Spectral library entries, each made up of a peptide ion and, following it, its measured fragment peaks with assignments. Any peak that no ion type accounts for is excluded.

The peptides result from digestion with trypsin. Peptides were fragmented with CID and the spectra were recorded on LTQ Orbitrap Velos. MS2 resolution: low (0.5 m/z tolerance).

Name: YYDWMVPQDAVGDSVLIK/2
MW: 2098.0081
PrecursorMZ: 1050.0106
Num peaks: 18
628.36 1 b4
759.34 6 b5
760.44 2 b5 isotope
813.44 3 y8-NH3
814.39 1 y8-NH3 isotope
840.45 3 b6-H2O
858.43 32 b6
859.42 13 b6 isotope
901.66 2 y9
1241.78 100 y12
1242.75 55 y12 isotope
1340.81 15 y13
1341.81 8 y13 isotope
1368.68 3 b11
1369.60 1 b11 isotope
1471.89 5 y14
1472.91 2 y14 isotope
1952.94 2 b17
Certainty: 0.99

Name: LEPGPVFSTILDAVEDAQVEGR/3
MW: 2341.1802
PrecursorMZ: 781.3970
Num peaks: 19
361.20 19 y3
460.32 17 y4
588.26 19 y5
659.30 21 y6
720.50 37 b14 2+
756.41 21 y7-H2O
758.54 20 y14 2+
774.46 20 y7
875.61 10 y16 2+
878.03 11 b17 2+
903.49 43 y8
904.61 27 y8 isotope
991.52 19 b19 2+
1041.62 31 b10
1042.54 15 b10 isotope
1050.87 100 y20 2+
1056.17 33 b20 2+
1340.72 16 b13
1341.82 12 b13 isotope
Certainty: 0.99

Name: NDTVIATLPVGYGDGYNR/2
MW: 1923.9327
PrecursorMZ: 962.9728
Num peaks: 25
412.21 3 b4-H2O
509.33 3 y4
543.24 4 b5
681.45 8 y6
682.43 2 y6 isotope
697.38 5 b7-H2O
715.29 5 b7
810.39 28 b8-H2O
828.49 15 b8
829.67 3 b8 isotope
844.42 2 y7
901.39 17 y8
902.43 7 y8 isotope
1097.54 100 y10
1098.52 45 y10 isotope
1210.64 13 y11
1211.67 7 y11 isotope
1311.61 17 y12
1312.71 8 y12 isotope
1382.73 13 y13
1383.73 11 y13 isotope
1495.90 8 y14
1496.84 4 y14 isotope
1636.84 2 b16
1637.99 1 b16 isotope
Certainty: 0.99